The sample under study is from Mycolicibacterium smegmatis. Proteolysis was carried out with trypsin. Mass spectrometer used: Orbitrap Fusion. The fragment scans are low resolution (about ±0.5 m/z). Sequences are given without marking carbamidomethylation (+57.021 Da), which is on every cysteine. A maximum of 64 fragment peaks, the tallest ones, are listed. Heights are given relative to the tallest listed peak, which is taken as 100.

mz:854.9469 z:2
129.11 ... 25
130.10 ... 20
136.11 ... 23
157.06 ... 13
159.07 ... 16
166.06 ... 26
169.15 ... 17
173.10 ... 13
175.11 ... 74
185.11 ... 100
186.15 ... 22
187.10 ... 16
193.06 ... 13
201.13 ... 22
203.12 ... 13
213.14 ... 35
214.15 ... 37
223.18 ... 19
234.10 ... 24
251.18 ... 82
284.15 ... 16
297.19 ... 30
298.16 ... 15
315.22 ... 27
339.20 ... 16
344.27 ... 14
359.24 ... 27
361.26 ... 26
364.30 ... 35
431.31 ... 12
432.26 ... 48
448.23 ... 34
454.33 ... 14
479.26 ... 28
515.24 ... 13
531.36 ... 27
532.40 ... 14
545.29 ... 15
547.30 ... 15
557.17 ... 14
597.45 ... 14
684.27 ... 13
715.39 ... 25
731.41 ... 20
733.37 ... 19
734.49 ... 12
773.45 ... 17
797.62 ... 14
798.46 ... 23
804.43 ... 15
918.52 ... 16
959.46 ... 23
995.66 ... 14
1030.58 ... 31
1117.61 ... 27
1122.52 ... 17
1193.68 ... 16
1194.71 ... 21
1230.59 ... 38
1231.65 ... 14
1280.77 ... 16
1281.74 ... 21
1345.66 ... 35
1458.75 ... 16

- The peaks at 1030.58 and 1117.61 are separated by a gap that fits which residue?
  The gap comes to 87.03. The residue that fits is serine (S), residue mass 87.03.

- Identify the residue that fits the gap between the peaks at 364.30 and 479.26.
  Delta = 114.96; match: aspartate (D) (residue mass 115.03).

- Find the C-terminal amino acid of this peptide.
  Arginine, written R.

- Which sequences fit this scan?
  LHLDLSAADVEAEVAR (confidence 99%)

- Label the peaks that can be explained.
  157.06,y1-H2O
175.11,y1
223.18,a2
251.18,b2
364.30,b3
479.26,b4
545.29,y5
773.45,y7
798.46,y15++
918.52,b9-H2O
959.46,y9
1030.58,y10
1117.61,y11
1230.59,y12
1231.65,y12 M+1
1345.66,y13
1458.75,y14